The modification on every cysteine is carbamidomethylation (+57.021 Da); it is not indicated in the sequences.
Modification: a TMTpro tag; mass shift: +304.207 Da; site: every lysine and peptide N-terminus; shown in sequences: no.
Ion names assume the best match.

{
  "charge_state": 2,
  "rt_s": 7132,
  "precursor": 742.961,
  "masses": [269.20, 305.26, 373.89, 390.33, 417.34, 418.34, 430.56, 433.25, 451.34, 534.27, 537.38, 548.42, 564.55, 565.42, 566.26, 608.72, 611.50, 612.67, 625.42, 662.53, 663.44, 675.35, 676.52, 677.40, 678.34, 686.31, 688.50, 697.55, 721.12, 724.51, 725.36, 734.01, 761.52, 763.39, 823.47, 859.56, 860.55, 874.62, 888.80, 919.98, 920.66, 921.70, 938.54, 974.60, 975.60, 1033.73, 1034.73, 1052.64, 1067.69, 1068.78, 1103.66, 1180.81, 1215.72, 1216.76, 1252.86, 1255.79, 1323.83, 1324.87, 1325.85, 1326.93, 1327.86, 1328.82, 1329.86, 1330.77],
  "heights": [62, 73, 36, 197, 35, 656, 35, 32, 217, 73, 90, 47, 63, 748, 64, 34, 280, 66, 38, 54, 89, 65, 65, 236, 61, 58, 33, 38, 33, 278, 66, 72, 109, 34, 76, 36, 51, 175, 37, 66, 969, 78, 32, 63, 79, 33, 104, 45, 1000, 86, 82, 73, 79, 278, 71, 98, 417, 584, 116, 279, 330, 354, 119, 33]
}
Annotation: 451.34 -> y1 | 537.38 -> a2 | 548.42 -> b2-NH3 | 565.42 -> b2 | 566.26 -> b2 iso1 | 611.50 -> y2 | 612.67 -> y2 iso1 | 662.53 -> b3 | 724.51 -> y3 | 725.36 -> y3 iso1 | 734.01 -> p-H2O++ | 761.52 -> b4 | 823.47 -> y4 | 874.62 -> b5 | 920.66 -> y5 | 921.70 -> y5 iso1 | 1033.73 -> y6 | 1034.73 -> b6
Putative peptide: FLPVICK (likely, 80%) or LFPVICK (long shot, 15%)
The order of two neighbouring residues is in doubt.
Observed mass: 1483.907 Da

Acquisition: The sample was obtained from Homo sapiens. Proteome integral solubility alteration (PISA) thermal stability assays were used to find proteins whose thermostability changes with calcium, across human cell lysate, yeast lysate and mouse mitochondria. In these runs, HEK293T lysates treated with EGTA, calcium, magnesium or calcium plus magnesium were heated over a 42-62 °C gradient, and the soluble fractions were TMTpro-multiplexed and fractionated. The sample: strain: HEK293T; material: cell lysate, soluble fraction after heating; treatment: thermal gradient 42-62 °C (PISA); fraction: 2. Peptides were generated by digestion with trypsin. Mass spectrometer: Orbitrap Eclipse. Fragmentation method: CID. MS2 resolution: low (0.5 m/z tolerance).